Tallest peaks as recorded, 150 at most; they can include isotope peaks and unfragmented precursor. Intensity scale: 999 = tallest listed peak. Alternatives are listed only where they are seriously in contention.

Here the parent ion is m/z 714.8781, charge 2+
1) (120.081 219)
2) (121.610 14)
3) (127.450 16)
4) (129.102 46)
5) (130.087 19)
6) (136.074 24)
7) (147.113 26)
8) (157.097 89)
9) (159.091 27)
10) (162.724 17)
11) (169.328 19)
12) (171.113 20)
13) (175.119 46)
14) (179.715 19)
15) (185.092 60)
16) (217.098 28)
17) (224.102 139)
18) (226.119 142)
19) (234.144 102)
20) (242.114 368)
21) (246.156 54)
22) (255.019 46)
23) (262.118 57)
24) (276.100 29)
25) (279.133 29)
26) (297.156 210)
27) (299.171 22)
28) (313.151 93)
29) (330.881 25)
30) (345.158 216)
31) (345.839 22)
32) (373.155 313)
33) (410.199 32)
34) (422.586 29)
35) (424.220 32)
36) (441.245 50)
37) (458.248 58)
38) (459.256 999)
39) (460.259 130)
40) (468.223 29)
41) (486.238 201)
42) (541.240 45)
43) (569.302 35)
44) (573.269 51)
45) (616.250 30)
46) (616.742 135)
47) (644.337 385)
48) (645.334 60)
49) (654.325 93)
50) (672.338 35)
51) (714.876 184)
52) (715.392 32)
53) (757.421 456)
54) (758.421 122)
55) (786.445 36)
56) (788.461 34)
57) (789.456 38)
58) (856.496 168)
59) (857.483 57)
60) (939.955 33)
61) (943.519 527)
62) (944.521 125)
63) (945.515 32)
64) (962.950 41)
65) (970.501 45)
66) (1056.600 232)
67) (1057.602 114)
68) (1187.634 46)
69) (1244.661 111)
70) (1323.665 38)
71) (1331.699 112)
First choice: PSGMLSVLGQPQSK
ID confidence: confident
Elemental formula: C61H105N17O20S
Theoretical neutral mass: 1427.7442 Da
Precursor mass error: -1.8 ppm
Explained intensity: 78%
From protein: Malonyl-CoA-acyl carrier protein transacylase, mitochondrial (MCAT, Q8IVS2)
Location: 190-203
Order not fixed by the main ion series: G9-Q10, P11-Q12
Assigned peaks: 459.256 (y4), 943.519 (y9), 757.421 (y7), 644.337 (y6), 242.114 (b3), 373.155 (b4), 1056.600 (y10), 345.158 (a4), 486.238 (b5), 714.876 (precursor^2), 856.496 (y8), 226.119 (int(QP)), 224.102 (b3-18), 460.259 (y4 isotope), 944.521 (y9 isotope), 758.421 (y7 isotope), 1057.602 (y10 isotope), 1331.699 (y13), 1244.661 (y12), 234.144 (y2), 654.325 (b7-18), 313.151 (int(PQS)), 157.097 (a2), 185.092 (b2), 573.269 (b6), 441.245 (y4-18), 1187.634 (y11), 129.102 (y1-18), 970.501 (b10), 672.338 (b7), 569.302 (y5-18), 468.223 (b5-18), 276.100 (int(SGM)), 147.113 (y1), 299.171 (int(LGQ)), 171.113 (int(LG)), 130.087 (y1-17)

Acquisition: In terms of species, the sample is from Homo sapiens. Which fragmentation method? HCD.